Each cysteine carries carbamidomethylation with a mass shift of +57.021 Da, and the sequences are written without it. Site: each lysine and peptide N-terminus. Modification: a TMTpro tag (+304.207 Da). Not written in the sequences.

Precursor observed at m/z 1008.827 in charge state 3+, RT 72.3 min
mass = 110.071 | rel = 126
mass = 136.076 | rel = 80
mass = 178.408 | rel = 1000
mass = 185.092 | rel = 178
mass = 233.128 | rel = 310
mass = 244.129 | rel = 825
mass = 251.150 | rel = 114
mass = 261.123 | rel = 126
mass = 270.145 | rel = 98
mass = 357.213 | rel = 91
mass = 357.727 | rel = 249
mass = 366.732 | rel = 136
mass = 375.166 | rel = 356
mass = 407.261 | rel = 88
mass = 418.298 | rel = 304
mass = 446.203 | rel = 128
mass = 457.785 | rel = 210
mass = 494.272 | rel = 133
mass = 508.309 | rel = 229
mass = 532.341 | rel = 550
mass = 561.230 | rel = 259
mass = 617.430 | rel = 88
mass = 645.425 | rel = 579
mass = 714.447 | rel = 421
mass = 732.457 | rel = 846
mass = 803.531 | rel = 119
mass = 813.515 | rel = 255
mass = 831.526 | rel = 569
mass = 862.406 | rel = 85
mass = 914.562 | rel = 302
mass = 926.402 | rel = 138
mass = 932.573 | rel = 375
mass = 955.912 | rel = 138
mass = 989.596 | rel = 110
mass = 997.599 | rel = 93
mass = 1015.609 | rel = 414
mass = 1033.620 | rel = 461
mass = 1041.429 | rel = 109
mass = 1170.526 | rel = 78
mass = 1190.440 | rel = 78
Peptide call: LNLSVTTPYNADFDGDEM[Oxidation]NLHLPQ (90%)
Calculated mass: 3023.4507 Da; Share of listed intensity explained: 72%; Bonds covered: 10 of 23; Termini: one end was not made by the enzyme
Annotated peaks: {"244.129": "y2 +PQ", "357.213": "y3 +L", "494.272": "y4 +H", "418.298": "b1 +L", "532.341": "b2 +N", "645.425": "b3 +L", "732.457": "b4 +S", "831.526": "b5 +V", "932.573": "b6 +T", "1033.620": "b7 +T", "714.447": "b4-H2O", "813.515": "b5-H2O", "914.562": "b6-H2O", "1015.609": "b7-H2O", "617.430": "a3", "803.531": "a5", "233.128": "PY-CO internal", "251.150": "LH internal", "261.123": "PY internal", "375.166": "PYN internal", "446.203": "PYNA internal", "561.230": "PYNAD internal", "110.071": "immonium H", "136.076": "immonium Y"}

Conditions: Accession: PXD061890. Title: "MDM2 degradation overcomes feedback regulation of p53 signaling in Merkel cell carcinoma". Organism: Homo sapiens. The proteins were cleaved with trypsin. Instrument = Orbitrap Fusion Lumos; fragmentation = HCD.